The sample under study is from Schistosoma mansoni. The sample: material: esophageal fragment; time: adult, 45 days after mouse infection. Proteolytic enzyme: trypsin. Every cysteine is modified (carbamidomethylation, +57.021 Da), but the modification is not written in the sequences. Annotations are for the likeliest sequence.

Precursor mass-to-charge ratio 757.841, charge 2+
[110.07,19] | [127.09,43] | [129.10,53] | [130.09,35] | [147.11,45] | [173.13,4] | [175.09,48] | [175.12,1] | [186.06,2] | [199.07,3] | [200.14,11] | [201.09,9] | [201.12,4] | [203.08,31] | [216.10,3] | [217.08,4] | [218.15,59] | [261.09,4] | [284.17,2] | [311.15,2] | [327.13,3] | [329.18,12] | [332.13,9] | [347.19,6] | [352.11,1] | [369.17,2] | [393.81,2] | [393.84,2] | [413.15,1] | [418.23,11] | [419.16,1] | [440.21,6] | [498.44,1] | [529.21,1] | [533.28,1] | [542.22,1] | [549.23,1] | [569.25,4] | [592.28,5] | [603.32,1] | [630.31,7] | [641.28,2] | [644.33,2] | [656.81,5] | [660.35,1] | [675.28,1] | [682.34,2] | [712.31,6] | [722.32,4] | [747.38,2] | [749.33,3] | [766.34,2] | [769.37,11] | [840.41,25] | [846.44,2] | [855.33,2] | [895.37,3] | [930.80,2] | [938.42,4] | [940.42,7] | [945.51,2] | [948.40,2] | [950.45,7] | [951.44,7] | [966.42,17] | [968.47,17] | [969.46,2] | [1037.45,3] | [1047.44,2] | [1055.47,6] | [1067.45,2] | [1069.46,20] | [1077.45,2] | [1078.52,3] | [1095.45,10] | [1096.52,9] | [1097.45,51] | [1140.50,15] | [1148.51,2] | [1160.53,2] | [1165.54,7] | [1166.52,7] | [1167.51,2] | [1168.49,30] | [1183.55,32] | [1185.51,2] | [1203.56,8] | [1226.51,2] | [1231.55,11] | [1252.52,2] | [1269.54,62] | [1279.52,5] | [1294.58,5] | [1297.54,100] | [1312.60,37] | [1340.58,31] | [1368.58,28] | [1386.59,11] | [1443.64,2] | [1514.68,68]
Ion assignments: y1 +K (147.11), y2 +A (218.15), y3 +E (347.19), y4 +A (418.23), y5 +E[Cation:Na] (569.25), y6 +L (682.34), y7 +S (769.37), y8 +A (840.41), y9 +Q (968.47), y10 +Q (1096.52), y11 +S (1183.55), y11++ (592.28), y12 +E (1312.60), y12++ (656.81), y13 +M (1443.64), y13++ (722.32), b2 +AM (203.08), b3 +E (332.13), b4 +S (419.16), b6 +QQ (675.28), b10 (1097.45), b11 +A (1168.49), b12 +E (1297.54), b13 +A (1368.58), y1-H2O (129.10), y1-NH3 (130.09), y2-H2O (200.14), y2-NH3 (201.12), y3-H2O (329.18), y9-NH3 (951.44), y10-H2O (1078.52), y11-H2O (1165.54), y12-H2O (1294.58), b5-H2O (529.21), b12-H2O (1279.52), a2 (175.09), a10 (1069.46), a11 (1140.50), a12 (1269.54), a13 (1340.58), parent-NH3++ (749.33), parent (1514.68), internal-ES-H2O (199.07), internal-AE (201.09), internal-SQ (216.10), internal-ES (217.08), internal-ME (261.09), internal-E[Cation:Na]AE (352.11)
Candidates:
1. AMESQQASLEAEAK, carrying a sodium ion in place of a proton (+21.982 Da) at an undetermined site: good
Measured neutral mass: 1513.667 Da